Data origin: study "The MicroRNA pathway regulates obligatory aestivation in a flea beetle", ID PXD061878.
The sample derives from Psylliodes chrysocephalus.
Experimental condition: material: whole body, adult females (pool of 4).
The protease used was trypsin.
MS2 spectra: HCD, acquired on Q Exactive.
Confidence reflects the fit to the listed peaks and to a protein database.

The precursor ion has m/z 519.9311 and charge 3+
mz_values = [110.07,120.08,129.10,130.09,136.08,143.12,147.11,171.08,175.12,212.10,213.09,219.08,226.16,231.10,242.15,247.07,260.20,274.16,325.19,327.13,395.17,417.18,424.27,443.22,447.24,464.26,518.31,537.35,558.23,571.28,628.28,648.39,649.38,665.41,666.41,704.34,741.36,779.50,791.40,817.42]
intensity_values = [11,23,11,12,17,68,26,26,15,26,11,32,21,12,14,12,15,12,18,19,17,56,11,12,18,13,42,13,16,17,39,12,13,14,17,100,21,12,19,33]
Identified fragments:
ion	m/z
imm(H)	110.07
y1-H2O	129.10
y1-NH3	130.09
imm(Y)	136.08
a1	143.12
y1	147.11
int. PN	212.10
int. DP	213.09
int. MD-CO	219.08
int. IGA	242.15
int. MD	247.07
a2	274.16
int. PNI	325.19
int. DPN	327.13
int. GAEH	395.17
b3	417.18
y3	447.24
b5	628.28
y6	704.34
b6	741.36
y7	817.42
Best candidate: (+57.02)-IMDPNIIGAEHYK 0.75